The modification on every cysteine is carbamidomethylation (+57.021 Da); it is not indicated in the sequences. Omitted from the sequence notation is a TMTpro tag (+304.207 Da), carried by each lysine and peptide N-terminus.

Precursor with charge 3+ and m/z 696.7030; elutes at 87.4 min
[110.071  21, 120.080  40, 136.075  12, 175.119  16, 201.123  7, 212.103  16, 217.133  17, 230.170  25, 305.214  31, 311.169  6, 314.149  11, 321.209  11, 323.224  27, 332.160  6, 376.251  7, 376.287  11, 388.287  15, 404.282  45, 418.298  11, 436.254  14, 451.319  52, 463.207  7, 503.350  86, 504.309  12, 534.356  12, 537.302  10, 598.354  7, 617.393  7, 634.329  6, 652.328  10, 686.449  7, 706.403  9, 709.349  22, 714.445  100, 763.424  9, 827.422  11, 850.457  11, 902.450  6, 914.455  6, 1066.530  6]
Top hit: VVPNPFSESGGDM(+15.99)K (0.99)
Modifications: oxidation on M13 | Formula: C79[13C]14H148N18[15N]4O29S | Calculated monoisotopic mass: 2087.0854 Da | Precursor error: +0.8 ppm | Intensity explained: 65% | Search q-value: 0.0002 | Species: Mus musculus | Stretches of unproven order: P3-N4, P5-E8, G10-D12
Assigned peaks: 120.080 -> imm(F), 212.103 -> internal-PN, 305.214 -> tag ion, 311.169 -> internal-VPN, 314.149 -> internal-PFS-H2O, 332.160 -> internal-PFS, 376.287 -> a1, 404.282 -> b1, 451.319 -> y1, 503.350 -> b2, 534.356 -> y2-CH4SO, 598.354 -> y2, 686.449 -> a4, 706.403 -> y4-CH4SO, 714.445 -> b4, 763.424 -> y5-CH4SO, 827.422 -> y5, 850.457 -> y6-CH4SO, 914.455 -> y6, 1066.530 -> y8-CH4SO

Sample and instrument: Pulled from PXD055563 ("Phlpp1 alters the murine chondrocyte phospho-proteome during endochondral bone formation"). In terms of species, the sample is from Mus musculus. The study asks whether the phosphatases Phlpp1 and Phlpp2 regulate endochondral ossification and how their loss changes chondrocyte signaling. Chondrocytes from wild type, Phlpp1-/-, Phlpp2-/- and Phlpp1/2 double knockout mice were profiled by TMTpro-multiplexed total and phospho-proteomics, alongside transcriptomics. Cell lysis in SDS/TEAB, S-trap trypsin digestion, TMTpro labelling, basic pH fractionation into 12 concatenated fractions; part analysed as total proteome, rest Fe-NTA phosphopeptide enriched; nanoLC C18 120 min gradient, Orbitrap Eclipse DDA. Conditions of this sample: material: chondrocytes; extract: total protein (unenriched); fraction: 09. Enzyme: trypsin.